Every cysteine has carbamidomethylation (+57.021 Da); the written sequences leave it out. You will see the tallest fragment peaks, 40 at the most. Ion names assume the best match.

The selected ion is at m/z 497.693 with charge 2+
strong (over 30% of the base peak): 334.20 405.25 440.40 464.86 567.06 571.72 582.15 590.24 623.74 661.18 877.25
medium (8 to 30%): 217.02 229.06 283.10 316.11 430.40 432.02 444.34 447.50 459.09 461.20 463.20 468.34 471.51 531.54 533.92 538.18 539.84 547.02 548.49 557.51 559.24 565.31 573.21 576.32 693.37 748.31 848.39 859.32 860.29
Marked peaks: [(877.25, "b_8+"), (661.18, "b_6+"), (590.24, "b_5+"), (405.25, "y_4+"), (334.20, "y_3+"), (859.32, "b_8-H2O+"), (316.11, "y_3-H2O+"), (748.31, "b_7+"), (573.21, "b_5-NH3+"), (461.20, "b_4+")]
Likeliest peptide: DACNEASEV - 99%
Modified residues: only the fixed ones; Share of listed intensity explained: 34%; Bond coverage: 5 of 8; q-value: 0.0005; Organism: Schizosaccharomyces pombe; Residues whose order the peaks leave open: D1-N4

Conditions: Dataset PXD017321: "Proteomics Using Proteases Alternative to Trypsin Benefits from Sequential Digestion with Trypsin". The sample is from Schizosaccharomyces pombe OY26. Experimental condition: strain: oy26; material: whole cell lysate; extract: in-gel digest with AspN. The digest was prepared with Asp-N. Instrument: LTQ Orbitrap Elite; fragmentation: CID. Fragment masses are of low resolution, good to about 0.5 m/z.